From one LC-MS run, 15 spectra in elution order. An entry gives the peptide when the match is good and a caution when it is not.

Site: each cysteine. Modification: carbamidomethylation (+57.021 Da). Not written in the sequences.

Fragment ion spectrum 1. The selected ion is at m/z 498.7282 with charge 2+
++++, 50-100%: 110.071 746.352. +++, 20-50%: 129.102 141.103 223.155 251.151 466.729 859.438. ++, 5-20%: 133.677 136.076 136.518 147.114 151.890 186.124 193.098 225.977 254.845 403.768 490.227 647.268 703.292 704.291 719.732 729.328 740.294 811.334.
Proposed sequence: KGDECLM[Oxidation]K - 0.40; else none of these - 0.60
Measured neutral mass: 995.442 Da
Annotated peaks: 129.102 [y1-H2O], 147.114 [y1], 186.124 [b2], 466.729 [p-CH4SO 2+], 811.334 [y6]

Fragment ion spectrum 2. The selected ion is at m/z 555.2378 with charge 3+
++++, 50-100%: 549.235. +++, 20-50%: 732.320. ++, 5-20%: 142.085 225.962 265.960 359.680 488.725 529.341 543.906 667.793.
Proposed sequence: EAEDKDEEEREER - 0.85; else none of these - 0.15
Modified residues: none; Molecular formula: C64H102N20O32; Share of listed intensity explained: 78%; Measured neutral mass: 1662.692 Da
Annotated peaks: 359.680 [y5 2+], 488.725 [y7 2+], 549.235 [p-H2O 3+], 667.793 [y10 2+], 732.320 [y11 2+]

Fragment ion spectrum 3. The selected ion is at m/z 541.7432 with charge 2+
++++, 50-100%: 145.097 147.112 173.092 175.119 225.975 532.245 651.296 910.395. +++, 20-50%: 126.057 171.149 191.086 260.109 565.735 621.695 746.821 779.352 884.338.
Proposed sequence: unidentified
Measured neutral mass: 1081.472 Da

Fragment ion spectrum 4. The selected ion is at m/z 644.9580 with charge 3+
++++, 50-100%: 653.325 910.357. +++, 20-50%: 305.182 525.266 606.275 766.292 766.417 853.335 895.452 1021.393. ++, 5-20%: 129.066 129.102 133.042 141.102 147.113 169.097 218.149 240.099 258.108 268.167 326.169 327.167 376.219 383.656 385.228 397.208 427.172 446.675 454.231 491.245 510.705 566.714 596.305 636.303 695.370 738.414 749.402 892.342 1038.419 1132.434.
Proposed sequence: unidentified
Measured neutral mass: 1931.852 Da

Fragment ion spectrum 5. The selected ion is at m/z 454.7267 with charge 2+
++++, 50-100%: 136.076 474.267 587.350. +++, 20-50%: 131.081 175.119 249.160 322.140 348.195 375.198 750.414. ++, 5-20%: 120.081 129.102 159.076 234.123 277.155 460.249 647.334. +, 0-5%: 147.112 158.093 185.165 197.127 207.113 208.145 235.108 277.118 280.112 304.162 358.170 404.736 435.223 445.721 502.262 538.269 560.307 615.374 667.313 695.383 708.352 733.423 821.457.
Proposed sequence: not identified
Measured neutral mass: 907.439 Da

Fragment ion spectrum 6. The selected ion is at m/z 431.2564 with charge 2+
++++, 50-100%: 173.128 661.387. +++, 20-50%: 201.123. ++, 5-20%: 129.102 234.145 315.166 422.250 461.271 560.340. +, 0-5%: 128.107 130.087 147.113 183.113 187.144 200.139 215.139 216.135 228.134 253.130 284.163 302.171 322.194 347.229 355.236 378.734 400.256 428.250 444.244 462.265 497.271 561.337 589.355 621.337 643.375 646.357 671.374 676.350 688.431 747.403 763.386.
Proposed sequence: SLTVNISK - 0.95
Modified residues: none; Molecular formula: C37H68N10O13; Share of listed intensity explained: 90%; Measured neutral mass: 860.498 Da
Annotated peaks: 129.102 [y1-H2O], 130.087 [y1-NH3], 147.113 [y1], 173.128 [a2], 183.113 [b2-H2O], 187.144 [int(LT-CO)], 200.139 [int(NI-CO)], 201.123 [b2], 215.139 [int(LT)], 216.135 [y2-H2O], 228.134 [int(NI)], 234.145 [y2], 284.163 [b3-H2O], 302.171 [b3], 315.166 [int(TVN)], 322.194 [y6-H2O 2+], 347.229 [y3], 378.734 [y7-H2O 2+], 422.250 [p-H2O 2+], 428.250 [int(LTVN)], 444.244 [y4-NH3], 461.271 [y4], 497.271 [b5-H2O], 560.340 [y5], 643.375 [y6-H2O], 661.387 [y6]

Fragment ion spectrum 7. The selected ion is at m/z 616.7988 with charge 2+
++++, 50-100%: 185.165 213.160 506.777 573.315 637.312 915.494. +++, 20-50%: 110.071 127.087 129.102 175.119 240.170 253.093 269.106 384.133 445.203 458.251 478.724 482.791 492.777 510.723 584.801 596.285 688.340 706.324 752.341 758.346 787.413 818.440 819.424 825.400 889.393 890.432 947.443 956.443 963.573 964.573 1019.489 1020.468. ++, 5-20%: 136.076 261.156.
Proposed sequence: VIMHDPFAM[Oxidation]R - 0.85; else none of these - 0.15
Modified residues: oxidation on M9; Molecular formula: C54H85N15O14S2; Share of listed intensity explained: 48%; Measured neutral mass: 1231.583 Da
Annotated peaks: 110.071 [Imm-H], 175.119 [y1], 185.165 [a2], 213.160 [b2], 384.133 [int(MHD)], 445.203 [y7 2+], 478.724 [y8-CH4SO 2+], 510.723 [y8 2+], 573.315 [y5-CH4SO], 584.801 [p-CH4SO 2+], 596.285 [b5], 637.312 [y5], 688.340 [y6-CH4SO], 752.341 [y6], 825.400 [y7-CH4SO], 889.393 [y7], 956.443 [y8-CH4SO]

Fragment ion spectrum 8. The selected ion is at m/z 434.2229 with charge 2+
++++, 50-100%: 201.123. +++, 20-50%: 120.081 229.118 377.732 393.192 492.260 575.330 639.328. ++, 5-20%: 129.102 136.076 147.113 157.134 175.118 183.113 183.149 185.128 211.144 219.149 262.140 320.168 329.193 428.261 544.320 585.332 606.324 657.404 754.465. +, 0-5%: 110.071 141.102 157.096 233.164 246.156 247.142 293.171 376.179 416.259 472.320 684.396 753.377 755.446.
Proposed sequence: DLFVM[Oxidation]AR - 0.85; else none of these - 0.15
Modified residues: oxidation on M5; Molecular formula: C38H62N10O11S; Share of listed intensity explained: 65%; Measured neutral mass: 866.431 Da
Annotated peaks: 120.081 [Imm-F], 175.118 [y1], 201.123 [a2], 219.149 [int(FV-CO)], 229.118 [b2], 246.156 [y2], 247.142 [int(FV)], 320.168 [y5 2+], 329.193 [y3-CH4SO], 393.192 [y3], 428.261 [y4-CH4SO], 492.260 [y4], 575.330 [y5-CH4SO], 639.328 [y5]

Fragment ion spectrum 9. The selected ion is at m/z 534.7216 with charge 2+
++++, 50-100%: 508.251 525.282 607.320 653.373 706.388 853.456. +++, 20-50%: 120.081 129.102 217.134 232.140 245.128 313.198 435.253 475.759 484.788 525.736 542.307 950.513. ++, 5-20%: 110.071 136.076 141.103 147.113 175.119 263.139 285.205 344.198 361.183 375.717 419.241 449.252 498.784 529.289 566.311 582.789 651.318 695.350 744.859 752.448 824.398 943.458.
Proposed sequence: no confident match
Measured neutral mass: 1067.429 Da

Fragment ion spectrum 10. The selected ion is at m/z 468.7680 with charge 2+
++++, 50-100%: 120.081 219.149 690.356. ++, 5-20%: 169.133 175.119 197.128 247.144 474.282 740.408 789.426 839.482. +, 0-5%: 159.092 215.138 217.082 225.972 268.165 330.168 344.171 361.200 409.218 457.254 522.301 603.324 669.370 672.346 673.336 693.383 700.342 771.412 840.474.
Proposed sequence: PVAFLAYR - 0.90
Modified residues: none; Molecular formula: C46H69N11O10; Share of listed intensity explained: 37%; Measured neutral mass: 935.521 Da
Annotated peaks: 120.081 [Imm-F], 169.133 [a2], 175.119 [y1], 197.128 [b2], 268.165 [b3], 409.218 [y3], 522.301 [y4], 669.370 [y5], 740.408 [y6], 839.482 [y7]
Probable co-eluting peptide: FVSELWR (2+), giving 247.144 [b2], 361.200 [y2], 474.282 [y3], 603.324 [y4], 690.356 [y5], 789.426 [y6]

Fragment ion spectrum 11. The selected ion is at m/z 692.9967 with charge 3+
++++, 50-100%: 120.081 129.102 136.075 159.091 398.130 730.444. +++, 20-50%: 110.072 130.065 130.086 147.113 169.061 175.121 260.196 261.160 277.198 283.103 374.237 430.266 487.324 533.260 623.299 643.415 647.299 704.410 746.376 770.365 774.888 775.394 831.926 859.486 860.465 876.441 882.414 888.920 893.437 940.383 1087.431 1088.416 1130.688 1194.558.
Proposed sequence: unknown
Measured neutral mass: 2075.968 Da

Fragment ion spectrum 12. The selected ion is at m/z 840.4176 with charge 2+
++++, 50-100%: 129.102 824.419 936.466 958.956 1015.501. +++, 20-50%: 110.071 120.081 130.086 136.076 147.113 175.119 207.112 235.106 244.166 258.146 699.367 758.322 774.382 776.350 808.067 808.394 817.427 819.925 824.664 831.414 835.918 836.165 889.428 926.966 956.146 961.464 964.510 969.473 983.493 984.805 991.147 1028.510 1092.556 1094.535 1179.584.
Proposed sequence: unknown
Measured neutral mass: 1678.821 Da

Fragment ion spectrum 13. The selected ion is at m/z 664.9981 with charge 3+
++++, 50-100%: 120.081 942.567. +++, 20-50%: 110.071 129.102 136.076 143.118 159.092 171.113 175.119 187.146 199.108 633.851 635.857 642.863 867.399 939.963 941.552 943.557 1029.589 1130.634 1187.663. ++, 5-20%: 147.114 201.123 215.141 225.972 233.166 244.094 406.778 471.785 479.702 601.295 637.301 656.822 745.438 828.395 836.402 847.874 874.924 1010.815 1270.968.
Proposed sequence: none found
Measured neutral mass: 1991.972 Da

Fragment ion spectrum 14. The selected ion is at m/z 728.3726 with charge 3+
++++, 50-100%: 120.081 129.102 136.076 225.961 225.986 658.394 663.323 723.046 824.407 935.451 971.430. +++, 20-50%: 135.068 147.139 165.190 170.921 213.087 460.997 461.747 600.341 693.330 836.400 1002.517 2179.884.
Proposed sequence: unidentified
Measured neutral mass: 2182.096 Da

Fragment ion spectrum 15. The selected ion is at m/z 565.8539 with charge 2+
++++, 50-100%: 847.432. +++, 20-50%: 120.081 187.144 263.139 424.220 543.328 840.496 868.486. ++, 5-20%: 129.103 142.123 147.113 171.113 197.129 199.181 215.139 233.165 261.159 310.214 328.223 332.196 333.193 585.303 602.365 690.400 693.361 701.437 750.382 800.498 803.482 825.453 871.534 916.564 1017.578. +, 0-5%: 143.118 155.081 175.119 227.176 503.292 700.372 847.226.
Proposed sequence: LTILFPLWK - 0.98
Modified residues: none; Molecular formula: C59H91N11O11; Share of listed intensity explained: 30%; Measured neutral mass: 1129.693 Da
Annotated peaks: 120.081 [Imm-F], 129.103 [y1-H2O], 147.113 [y1], 187.144 [a2], 197.129 [b2-H2O], 215.139 [b2], 310.214 [b3-H2O], 328.223 [b3], 333.193 [y2], 543.328 [y4], 690.400 [y5], 803.482 [y6], 916.564 [y7]

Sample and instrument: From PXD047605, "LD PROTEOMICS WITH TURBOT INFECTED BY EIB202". Origin (species): Scophthalmus maximus. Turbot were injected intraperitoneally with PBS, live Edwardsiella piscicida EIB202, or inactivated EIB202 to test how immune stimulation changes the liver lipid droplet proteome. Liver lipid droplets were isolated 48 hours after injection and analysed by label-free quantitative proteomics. Recorded for this sample: material: liver lipid droplets; time: 48 hours post-injection; treatment: PBS injection (control). The enzyme used for digestion was trypsin. Fragment spectra were generated by HCD and measured on Q Exactive HF.